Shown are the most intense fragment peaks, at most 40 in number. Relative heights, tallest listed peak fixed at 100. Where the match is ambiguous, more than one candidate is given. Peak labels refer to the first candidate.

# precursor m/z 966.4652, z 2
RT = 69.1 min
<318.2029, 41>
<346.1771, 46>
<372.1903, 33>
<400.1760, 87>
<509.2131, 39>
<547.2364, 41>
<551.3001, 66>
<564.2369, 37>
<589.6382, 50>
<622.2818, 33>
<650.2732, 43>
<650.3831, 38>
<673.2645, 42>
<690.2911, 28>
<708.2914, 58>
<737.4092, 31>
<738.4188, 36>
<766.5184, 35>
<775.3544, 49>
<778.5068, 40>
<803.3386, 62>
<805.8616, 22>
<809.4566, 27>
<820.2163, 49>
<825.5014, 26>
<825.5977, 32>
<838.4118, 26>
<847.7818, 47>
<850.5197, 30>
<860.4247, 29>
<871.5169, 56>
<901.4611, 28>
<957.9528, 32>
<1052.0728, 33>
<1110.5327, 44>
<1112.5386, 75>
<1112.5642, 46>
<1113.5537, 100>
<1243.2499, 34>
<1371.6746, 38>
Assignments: 400.18 (b4), 622.28 (a6), 650.27 (b6), 650.38 (y6), 737.41 (y7), 803.34 (b8-NH3), 957.95 (precursor-NH3²⁺), 1112.56 (y10)
Plausible peptides: {"DGNIYSGLPDYSVSFLGK": 0.90}
Mods: none
Chemical formula: C88H130N20O29
Bond coverage: 5 of 17
Neutral mass: 1930.916 Da
Order not fixed by the main ion series: D1-I4, Y5-S6, G7-L8, P9-Y11, V13-K18

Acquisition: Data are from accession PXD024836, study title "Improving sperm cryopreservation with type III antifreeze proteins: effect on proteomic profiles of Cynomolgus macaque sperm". Sample details: organism: Macaca fascicularis; material: sperm. The proteins were cleaved with trypsin. Data were collected on timsTOF Pro.